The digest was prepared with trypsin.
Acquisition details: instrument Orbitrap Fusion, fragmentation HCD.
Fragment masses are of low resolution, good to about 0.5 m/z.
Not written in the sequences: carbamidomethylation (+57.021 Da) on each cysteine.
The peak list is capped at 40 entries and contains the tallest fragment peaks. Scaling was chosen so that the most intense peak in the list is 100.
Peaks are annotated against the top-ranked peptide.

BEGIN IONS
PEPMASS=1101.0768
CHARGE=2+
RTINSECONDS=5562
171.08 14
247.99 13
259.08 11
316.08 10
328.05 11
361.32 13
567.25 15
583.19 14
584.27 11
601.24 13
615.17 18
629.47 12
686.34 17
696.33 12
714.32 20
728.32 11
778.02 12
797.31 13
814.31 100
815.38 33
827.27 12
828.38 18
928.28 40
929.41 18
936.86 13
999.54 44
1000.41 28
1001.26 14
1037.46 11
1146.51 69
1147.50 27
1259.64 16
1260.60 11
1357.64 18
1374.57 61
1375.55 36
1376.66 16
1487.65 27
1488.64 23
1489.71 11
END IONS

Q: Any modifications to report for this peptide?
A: No, nothing to report.

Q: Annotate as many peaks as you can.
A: a2 at 171.08, y2 at 247.99, b3 at 328.05, y3 at 361.32, b6-H2O at 583.19, b6 at 601.24, a7 at 686.34, b7-H2O at 696.33, b7 at 714.32, y7-NH3 at 797.31, y7 at 814.31, y7 M+1 at 815.38, b8 at 827.27, y8 at 928.28, y8 M+1 at 929.41, y9 at 999.54, y9 M+1 at 1000.41, b10-H2O at 1037.46, y10 at 1146.51, y10 M+1 at 1147.50, y11 at 1259.64, y11 M+1 at 1260.60, y12-NH3 at 1357.64, y12 at 1374.57, y12 M+1 at 1375.55, y13 at 1487.65, y13 M+1 at 1488.64

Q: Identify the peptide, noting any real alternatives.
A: VVEEGSLIDIFANPQNNITK - confident, 99%